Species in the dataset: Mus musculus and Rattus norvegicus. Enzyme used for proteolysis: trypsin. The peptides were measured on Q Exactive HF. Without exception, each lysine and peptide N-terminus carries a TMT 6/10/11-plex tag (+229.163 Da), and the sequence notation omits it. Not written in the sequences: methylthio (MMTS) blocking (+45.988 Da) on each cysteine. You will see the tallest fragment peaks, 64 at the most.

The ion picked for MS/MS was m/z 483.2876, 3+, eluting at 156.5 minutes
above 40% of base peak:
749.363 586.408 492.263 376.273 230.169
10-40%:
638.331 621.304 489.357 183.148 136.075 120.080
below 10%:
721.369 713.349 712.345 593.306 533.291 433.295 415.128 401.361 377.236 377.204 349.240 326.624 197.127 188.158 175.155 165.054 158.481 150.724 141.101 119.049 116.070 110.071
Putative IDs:
1. FDEQLPIK - 0.99
Precursor error: -5.4 ppm | Backbone bonds with an ion: 7 of 7 | Stretches of unproven order: none
Peaks accounted for: 120.080: imm. F, 230.169: tag ion, 349.240: a1, 376.273: y1, 377.236: b1, 489.357: y2, 492.263: b2, 586.408: y3, 593.306: a3, 621.304: b3, 721.369: a4, 749.363: b4